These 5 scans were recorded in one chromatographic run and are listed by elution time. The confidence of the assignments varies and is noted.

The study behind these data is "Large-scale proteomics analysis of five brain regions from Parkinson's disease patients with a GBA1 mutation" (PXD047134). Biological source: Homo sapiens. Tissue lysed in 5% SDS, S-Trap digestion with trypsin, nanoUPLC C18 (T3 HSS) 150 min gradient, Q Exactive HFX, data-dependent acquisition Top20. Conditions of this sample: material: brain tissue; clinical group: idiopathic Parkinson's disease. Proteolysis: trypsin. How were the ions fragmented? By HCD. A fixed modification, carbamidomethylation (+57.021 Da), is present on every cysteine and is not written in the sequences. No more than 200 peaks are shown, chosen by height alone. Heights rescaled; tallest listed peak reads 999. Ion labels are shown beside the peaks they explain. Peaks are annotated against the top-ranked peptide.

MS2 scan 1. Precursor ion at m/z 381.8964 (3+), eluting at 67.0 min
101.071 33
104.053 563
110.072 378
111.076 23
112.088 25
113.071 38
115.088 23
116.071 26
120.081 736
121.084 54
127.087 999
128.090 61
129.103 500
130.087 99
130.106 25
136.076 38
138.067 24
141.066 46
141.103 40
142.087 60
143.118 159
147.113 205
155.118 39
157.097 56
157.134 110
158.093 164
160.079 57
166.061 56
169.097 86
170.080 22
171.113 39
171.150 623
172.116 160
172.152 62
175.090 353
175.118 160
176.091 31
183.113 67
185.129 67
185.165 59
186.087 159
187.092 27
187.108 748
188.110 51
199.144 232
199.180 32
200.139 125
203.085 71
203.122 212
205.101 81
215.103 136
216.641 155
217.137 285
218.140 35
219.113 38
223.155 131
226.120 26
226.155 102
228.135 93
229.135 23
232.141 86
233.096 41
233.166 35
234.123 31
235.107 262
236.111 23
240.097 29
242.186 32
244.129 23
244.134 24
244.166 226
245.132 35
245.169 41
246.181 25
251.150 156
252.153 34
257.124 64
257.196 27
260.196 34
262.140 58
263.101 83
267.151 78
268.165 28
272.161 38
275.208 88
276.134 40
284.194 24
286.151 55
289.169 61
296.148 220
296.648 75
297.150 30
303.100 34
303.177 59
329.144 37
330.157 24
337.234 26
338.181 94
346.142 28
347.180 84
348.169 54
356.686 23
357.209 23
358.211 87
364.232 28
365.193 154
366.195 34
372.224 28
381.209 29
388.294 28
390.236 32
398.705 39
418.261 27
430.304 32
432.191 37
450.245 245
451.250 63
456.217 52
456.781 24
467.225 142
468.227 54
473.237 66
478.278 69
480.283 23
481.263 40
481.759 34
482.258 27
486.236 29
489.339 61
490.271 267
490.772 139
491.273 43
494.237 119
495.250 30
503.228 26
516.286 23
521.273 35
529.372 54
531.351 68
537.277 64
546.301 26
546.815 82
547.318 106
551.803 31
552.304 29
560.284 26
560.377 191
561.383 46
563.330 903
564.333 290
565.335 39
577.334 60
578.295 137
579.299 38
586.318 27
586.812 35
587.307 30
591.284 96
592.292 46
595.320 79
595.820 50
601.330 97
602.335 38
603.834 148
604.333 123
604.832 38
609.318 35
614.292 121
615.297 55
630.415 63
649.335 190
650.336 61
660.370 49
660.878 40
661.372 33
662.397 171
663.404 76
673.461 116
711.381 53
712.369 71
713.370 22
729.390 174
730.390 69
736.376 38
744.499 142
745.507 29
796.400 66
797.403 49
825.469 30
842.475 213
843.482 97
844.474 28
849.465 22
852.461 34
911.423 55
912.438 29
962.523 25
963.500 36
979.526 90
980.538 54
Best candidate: no reliable match
Part of the spectrum fits: AMINLHIQKDNPK (4+), giving y1 147.113, b2 203.085, y2 244.166, y3 358.211, y4 473.237, y5 601.330, y6 729.390, y7 842.475, y8 979.526

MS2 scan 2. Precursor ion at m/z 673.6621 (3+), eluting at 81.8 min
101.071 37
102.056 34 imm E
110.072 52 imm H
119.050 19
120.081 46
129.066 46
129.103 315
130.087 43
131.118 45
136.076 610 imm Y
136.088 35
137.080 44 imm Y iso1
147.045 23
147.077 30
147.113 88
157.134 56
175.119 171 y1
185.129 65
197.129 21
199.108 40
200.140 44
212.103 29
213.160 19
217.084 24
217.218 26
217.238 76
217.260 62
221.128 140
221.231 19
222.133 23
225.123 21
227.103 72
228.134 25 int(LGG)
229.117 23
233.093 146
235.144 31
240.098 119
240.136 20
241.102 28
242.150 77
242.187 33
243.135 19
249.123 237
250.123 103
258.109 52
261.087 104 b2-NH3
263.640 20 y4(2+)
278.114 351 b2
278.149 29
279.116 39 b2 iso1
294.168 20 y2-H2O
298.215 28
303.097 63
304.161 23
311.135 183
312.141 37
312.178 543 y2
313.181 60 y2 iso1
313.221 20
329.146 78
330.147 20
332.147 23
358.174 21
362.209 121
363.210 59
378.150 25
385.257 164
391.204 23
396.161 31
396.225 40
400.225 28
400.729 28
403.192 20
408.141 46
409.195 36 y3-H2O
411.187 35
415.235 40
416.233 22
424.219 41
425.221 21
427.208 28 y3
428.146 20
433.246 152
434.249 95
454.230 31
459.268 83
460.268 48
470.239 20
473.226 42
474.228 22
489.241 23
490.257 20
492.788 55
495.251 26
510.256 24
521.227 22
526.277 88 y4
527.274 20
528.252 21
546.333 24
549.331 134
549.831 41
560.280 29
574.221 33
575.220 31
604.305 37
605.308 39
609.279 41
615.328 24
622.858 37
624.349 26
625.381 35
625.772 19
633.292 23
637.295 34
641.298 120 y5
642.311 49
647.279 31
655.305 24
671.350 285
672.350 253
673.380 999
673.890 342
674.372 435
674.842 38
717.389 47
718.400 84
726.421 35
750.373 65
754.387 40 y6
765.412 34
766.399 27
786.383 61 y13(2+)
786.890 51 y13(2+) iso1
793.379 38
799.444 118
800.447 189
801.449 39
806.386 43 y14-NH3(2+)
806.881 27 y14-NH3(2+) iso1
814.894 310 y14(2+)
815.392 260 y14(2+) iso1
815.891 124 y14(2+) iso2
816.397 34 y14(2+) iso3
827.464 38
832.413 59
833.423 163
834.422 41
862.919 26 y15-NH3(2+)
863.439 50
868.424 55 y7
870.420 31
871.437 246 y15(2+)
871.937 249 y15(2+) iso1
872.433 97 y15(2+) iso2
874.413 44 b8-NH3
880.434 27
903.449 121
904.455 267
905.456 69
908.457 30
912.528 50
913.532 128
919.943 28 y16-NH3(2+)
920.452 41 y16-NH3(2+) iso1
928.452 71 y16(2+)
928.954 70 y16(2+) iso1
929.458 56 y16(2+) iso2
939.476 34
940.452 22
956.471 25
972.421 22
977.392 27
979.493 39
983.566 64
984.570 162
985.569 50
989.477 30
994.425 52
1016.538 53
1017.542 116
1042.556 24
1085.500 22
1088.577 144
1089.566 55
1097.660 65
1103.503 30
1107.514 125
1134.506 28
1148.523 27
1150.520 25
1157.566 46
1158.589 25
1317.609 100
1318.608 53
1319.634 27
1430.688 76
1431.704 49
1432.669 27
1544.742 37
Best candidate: YNLGGTREPYNIDVDHR (high, 99%)
Formula: C87H131N27O29
Share of listed intensity explained: 28%
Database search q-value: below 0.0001
Probable co-eluting peptide: EQALADLNSVER (2+), giving b2 258.109, y2 304.161, b3 329.146, y5 604.305, y6 717.389, y7 832.413, y8 903.449, y9 1016.538

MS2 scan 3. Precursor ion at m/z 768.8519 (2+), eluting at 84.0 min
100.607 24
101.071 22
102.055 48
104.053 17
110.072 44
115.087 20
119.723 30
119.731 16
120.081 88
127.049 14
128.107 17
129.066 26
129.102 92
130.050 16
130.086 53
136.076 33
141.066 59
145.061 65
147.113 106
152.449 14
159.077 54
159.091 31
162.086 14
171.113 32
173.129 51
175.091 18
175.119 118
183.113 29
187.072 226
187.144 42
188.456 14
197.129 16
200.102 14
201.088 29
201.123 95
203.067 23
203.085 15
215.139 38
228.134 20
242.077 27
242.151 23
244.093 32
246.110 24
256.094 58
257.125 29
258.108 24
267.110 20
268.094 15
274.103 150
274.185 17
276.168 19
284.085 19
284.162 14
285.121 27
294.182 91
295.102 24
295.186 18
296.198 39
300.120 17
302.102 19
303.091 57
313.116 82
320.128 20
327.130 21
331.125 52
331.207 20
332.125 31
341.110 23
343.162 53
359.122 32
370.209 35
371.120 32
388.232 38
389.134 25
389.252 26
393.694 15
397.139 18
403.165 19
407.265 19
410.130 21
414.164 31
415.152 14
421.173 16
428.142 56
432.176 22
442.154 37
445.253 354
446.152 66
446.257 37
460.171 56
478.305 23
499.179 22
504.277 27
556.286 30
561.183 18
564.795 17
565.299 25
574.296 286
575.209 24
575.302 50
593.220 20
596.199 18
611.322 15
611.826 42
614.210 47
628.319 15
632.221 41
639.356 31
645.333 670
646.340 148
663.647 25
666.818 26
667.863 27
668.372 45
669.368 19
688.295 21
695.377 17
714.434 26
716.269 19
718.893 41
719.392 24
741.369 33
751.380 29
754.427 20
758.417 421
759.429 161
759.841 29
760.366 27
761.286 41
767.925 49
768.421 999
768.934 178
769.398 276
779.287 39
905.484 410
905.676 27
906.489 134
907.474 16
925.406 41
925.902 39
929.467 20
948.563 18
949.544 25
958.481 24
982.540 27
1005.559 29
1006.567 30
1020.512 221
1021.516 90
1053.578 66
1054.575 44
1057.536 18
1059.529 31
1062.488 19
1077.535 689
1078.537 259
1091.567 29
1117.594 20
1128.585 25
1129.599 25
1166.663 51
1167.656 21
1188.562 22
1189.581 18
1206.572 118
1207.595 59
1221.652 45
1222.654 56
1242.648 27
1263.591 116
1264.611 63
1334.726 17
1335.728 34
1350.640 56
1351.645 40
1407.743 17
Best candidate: unassigned
Part of the spectrum fits: VTLSEGPHHVALFK (2+), giving y1 147.113, b2 201.123, y2 294.182, y3 407.265, y4 478.305, y6 714.434, y9 1005.559, b10 1057.536, b11 1128.585, y12 1334.726

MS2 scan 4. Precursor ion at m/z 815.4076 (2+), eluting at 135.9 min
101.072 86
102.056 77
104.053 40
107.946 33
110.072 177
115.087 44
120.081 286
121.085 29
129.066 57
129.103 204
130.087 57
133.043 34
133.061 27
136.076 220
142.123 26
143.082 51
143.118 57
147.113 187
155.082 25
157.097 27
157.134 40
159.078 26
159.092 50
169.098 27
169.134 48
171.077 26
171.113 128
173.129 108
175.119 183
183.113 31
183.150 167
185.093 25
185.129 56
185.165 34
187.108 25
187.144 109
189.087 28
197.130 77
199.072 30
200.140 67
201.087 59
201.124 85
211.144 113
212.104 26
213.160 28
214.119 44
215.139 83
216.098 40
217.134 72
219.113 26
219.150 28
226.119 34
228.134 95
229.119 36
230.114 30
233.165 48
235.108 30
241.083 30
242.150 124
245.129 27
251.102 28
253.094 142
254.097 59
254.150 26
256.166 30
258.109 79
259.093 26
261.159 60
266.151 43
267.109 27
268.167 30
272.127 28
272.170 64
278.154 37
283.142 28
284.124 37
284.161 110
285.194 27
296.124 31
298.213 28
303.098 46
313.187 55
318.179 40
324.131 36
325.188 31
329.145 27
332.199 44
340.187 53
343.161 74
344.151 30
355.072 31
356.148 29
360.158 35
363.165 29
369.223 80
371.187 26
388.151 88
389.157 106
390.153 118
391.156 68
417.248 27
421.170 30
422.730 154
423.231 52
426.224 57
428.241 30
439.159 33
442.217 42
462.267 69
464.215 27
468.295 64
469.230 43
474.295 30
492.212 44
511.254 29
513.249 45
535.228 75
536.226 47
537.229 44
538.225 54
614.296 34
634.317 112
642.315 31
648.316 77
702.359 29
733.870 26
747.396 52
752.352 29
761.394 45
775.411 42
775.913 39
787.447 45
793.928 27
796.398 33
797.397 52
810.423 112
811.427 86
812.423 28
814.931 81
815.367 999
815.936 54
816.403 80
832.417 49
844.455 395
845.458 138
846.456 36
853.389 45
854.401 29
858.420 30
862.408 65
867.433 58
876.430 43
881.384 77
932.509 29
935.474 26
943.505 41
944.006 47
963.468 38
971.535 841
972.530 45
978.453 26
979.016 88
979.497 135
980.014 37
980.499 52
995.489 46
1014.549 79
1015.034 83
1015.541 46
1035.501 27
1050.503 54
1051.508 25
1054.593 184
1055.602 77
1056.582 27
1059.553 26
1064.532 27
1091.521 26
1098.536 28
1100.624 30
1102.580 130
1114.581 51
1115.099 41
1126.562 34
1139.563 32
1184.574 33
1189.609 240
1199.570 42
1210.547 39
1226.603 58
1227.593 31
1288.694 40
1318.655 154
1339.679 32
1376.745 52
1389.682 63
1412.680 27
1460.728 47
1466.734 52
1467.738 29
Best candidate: unidentified

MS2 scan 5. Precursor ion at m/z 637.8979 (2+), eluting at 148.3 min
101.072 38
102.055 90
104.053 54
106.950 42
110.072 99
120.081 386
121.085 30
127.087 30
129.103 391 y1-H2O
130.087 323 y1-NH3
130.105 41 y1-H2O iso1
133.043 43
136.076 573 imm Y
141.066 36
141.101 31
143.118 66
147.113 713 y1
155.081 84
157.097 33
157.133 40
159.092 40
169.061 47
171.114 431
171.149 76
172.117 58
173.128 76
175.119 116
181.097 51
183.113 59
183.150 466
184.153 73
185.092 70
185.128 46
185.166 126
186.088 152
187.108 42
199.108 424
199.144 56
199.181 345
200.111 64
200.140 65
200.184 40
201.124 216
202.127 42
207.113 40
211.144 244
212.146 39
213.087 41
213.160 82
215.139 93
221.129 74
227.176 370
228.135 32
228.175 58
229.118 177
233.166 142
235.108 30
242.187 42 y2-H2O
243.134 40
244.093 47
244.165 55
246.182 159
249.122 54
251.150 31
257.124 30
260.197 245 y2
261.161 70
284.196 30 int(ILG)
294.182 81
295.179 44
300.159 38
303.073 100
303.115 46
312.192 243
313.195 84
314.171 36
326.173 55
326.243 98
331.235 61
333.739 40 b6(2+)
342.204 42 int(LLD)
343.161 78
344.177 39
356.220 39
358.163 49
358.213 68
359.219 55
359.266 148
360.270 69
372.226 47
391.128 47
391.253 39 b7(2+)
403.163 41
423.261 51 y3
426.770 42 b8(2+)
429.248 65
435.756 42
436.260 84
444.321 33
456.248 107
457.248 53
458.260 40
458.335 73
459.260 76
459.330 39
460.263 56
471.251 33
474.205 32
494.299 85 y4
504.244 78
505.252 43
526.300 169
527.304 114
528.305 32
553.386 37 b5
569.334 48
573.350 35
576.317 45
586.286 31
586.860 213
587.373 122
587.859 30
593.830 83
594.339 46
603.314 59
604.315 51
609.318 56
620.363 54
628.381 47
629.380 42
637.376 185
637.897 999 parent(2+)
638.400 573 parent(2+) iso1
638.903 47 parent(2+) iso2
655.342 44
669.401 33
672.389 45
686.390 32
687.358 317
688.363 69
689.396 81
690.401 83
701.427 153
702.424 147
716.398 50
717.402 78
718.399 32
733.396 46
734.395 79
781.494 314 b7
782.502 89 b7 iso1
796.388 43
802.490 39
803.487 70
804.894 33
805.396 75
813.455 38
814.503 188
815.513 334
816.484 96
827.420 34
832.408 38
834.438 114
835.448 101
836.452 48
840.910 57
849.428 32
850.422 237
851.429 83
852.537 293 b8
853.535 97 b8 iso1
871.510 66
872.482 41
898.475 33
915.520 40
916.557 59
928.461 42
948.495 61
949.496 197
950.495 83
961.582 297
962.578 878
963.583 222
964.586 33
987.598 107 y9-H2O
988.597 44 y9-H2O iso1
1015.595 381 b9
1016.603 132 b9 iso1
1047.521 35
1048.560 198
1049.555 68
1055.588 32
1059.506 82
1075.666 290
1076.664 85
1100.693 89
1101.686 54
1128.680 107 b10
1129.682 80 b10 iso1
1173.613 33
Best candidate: RILGLLDAYLK (medium, 70%); alternatively none of these (very low, 30%)
Probable co-eluting peptide: TPIFLNEVLVK (2+), giving b2 199.108, y2 246.182, b3 312.192, y3 359.266, y4 458.335, b4 459.260, y5 587.373, b6 686.390, y7 814.503